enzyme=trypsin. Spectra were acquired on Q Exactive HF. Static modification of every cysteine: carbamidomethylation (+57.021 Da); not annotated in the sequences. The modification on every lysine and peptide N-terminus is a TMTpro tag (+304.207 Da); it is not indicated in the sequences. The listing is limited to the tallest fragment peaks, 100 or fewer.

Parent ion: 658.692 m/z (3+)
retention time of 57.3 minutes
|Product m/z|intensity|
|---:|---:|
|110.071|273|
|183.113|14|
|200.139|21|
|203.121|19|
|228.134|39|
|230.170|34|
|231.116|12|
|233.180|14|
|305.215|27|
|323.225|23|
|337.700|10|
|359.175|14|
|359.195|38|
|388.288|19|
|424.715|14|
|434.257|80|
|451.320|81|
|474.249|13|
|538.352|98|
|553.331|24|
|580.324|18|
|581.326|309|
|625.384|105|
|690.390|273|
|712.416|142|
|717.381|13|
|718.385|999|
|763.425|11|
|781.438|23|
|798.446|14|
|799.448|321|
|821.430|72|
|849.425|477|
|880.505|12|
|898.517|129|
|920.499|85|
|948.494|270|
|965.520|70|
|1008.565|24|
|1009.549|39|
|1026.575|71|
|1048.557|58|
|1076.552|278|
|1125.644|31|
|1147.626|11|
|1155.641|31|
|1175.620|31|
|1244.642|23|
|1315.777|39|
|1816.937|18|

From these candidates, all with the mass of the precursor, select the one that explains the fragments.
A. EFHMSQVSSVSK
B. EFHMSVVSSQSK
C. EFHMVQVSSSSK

EFHMVQVSSSSK, labeled C. The b and y ions that match come to 7 for A, 7 for B and 15 for C.

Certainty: very high, 99%
Fragment matches: 451.320 is y1 +K; 538.352 is y2 +S; 625.384 is y3 +S; 712.416 is y4 +S; 799.448 is y5 +S; 898.517 is y6 +V; 1026.575 is y7 +Q; 1125.644 is y8 +V; 434.257 is b1 +E; 581.326 is b2 +F; 718.385 is b3 +H; 849.425 is b4 +M; 948.494 is b5 +V; 1076.552 is b6 +Q; 1175.620 is b7 +V; 781.438 is y5-H2O; 880.505 is y6-H2O; 1008.565 is y7-H2O; 1009.549 is y7-NH3; 1244.642 is b8-H2O; 553.331 is a2; 690.390 is a3; 821.430 is a4; 920.499 is a5; 1048.557 is a6; 1147.626 is a7; 200.139 is internal VQ-CO; 203.121 is internal MV-CO; 228.134 is internal VQ; 231.116 is internal MV; 359.175 is internal MVQ; 110.071 is imm(H); 305.215 is cleaved tag